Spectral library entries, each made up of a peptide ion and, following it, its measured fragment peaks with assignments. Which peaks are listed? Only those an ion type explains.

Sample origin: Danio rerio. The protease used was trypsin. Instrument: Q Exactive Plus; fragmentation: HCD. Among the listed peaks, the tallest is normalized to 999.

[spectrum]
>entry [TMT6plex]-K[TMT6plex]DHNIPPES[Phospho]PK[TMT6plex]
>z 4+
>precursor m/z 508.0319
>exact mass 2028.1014
add_peak(477.280, 999) b4++
add_peak(533.821, 536) b5++
add_peak(230.169, 483) cleaved tag
add_peak(110.071, 446) immonium H
add_peak(433.250, 442) y6-H3PO4++
add_peak(473.326, 273) y2+
add_peak(376.273, 264) y1+
add_peak(420.258, 256) b3++
add_peak(318.522, 233) b4+++
add_peak(351.730, 221) b2++
add_peak(768.440, 174) y5-H3PO4+
add_peak(237.167, 146) y2++
add_peak(482.238, 140) y6++
add_peak(542.348, 98) y3-H3PO4+
Probability: 99%